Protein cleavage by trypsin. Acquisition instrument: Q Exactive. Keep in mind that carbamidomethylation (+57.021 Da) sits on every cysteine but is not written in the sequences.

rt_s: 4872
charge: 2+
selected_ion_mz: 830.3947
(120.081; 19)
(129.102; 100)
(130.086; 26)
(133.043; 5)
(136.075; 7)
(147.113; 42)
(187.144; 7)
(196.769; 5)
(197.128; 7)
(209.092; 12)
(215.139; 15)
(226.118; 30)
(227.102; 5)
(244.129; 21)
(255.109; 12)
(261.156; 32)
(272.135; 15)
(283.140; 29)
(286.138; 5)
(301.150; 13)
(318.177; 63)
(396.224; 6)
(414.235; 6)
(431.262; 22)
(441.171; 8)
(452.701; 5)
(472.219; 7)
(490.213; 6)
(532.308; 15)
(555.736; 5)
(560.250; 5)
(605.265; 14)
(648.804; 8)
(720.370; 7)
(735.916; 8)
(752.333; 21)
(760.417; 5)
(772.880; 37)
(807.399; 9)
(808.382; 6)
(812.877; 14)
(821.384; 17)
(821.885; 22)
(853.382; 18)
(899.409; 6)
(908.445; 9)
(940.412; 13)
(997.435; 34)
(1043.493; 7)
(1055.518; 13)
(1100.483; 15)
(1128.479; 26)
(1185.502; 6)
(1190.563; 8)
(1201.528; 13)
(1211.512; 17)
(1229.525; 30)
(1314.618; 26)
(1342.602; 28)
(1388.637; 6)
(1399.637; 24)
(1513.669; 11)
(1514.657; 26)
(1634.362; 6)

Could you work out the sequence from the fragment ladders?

At charge 2+, a precursor m/z of 830.3947 gives a neutral mass of 1658.775 Da.

y-ion series, C-terminus onward, starting at 19.018 (water plus a proton):
y1 147.113: +128.095 = K
y2 261.156: +114.043 = N
y3 318.177: +57.021 = G
y4 431.262: +113.085 = L/I
y5 532.308: +101.046 = T
y7 720.370: +188.062 = a gap that may be G + M, or S + T (this step gives no order)
y8 807.399: +87.029 = S
y9 908.445: +101.046 = T
y10 1055.518: +147.073 = F
y ion 1388.637: +333.119 = a gap that may be M(+15.99) + W (this step gives no order)
From: last y ion; to: whole peptide (MH+); difference: 271.15 = a gap that may be D + R (this step gives no order)

b ions, from the N-terminus, starting at a proton (1.007):
b2 272.135: +271.128 = a gap that may be D + R (this step gives no order)
b ion 605.265: +333.130 = a gap that may be F + W, or M(+15.99) + W (this step gives no order)
b ion 752.333: +147.068 = F
b ion 853.382: +101.049 = T
b ion 940.412: +87.030 = S
b ion 997.435: +57.023 = G
b ion 1128.479: +131.044 = M
b ion 1229.525: +101.046 = T
b ion 1342.602: +113.077 = L/I
b ion 1399.637: +57.035 = G
b ion 1513.669: +114.032 = N
MH+ less water exceeds the last b ion by 128.10, corresponding to K

Result: <271.128><333.130>FTSGMTLGNK, incomplete where a mass is shown. Leu and Ile weigh the same, so both are written L.

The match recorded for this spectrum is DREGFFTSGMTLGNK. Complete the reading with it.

271.128 Da is DR, whose residues add up to 271.128.
333.130 Da is EGF, whose residues add up to 333.132.
Total: 1658.772 Da calculated, 1658.775 Da from the precursor.

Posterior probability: 0.99
Annotation:
y1 147.113
y2 261.156
y3 318.177
y4 431.262
y5 532.308
y7 720.370
y8 807.399
y9 908.445
y10 1055.518
y13 1388.637
y14++ 772.880
b2 272.135
b5 605.265
b6 752.333
b7 853.382
b8 940.412
b9 997.435
b10 1128.479
b11 1229.525
b12 1342.602
b13 1399.637
b14 1513.669
y1-H2O 129.102
y1-NH3 130.086
y2-NH3 244.129
y3-NH3 301.150
y4-NH3 414.235
b2-NH3 255.109
b4-NH3 441.171
b9-H2O++ 490.213
b10-H2O++ 555.736
b11-H2O 1211.512
a10 1100.483
a11 1201.528
a12 1314.618
precursor-H2O++ 821.384
precursor-NH3++ 821.885
internal TL-CO 187.144
internal TL-H2O 197.128
internal TL 215.139
F immonium 120.081